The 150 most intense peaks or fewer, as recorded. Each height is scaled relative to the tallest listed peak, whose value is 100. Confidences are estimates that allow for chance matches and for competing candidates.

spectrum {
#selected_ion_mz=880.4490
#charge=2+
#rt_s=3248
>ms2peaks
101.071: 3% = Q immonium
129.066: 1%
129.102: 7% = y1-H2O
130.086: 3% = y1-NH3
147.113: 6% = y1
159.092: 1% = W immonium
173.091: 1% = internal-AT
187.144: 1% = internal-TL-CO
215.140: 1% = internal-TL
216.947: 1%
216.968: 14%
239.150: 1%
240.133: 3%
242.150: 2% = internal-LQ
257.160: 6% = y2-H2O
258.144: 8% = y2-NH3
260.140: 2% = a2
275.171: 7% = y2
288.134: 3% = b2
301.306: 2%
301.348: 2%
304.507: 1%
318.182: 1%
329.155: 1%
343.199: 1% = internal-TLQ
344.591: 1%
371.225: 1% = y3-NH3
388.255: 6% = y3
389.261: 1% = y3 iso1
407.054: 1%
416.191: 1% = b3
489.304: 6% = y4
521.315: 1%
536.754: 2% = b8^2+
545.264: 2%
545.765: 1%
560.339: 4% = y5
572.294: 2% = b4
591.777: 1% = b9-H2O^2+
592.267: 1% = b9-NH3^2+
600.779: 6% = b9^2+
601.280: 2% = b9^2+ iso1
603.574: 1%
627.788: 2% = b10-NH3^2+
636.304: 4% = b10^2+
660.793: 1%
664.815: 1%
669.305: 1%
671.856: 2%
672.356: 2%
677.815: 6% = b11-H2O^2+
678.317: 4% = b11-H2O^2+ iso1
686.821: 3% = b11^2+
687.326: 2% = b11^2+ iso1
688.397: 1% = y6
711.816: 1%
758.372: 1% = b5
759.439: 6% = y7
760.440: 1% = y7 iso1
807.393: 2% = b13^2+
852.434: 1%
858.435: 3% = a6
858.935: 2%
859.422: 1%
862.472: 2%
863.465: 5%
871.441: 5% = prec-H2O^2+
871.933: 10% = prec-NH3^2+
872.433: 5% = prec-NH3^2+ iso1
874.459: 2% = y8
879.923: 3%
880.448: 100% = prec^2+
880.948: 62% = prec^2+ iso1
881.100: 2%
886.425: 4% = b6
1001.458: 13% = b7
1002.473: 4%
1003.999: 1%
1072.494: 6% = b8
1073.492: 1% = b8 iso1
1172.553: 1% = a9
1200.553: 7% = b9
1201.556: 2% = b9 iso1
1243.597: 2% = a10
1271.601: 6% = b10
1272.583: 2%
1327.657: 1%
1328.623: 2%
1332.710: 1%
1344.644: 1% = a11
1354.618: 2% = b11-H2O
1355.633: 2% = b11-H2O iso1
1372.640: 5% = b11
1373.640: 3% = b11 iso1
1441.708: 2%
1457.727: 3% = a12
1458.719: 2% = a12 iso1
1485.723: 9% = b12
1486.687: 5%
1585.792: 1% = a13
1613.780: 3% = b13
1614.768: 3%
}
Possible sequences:
#1 TWQRWQDAQATLQK (confidence 99%)
Calculated mass: 1758.8802 Da
Precursor mass error: +1.9 ppm
Matched intensity: 83%
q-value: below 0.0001
Source protein: Sorting nexin-1 (Snx1, Q9WV80)
Species: Mus musculus
Stretches of unproven order: T1-W2

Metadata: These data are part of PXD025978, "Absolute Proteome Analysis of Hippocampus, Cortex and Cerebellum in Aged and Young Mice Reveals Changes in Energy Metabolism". Species sampled: Mus musculus. The sample: strain: C57BL/10J; extract: SDS lysate, MED FASP LysC and trypsin digest. Digestion: trypsin. Instrument: Q Exactive HF; fragmentation: HCD.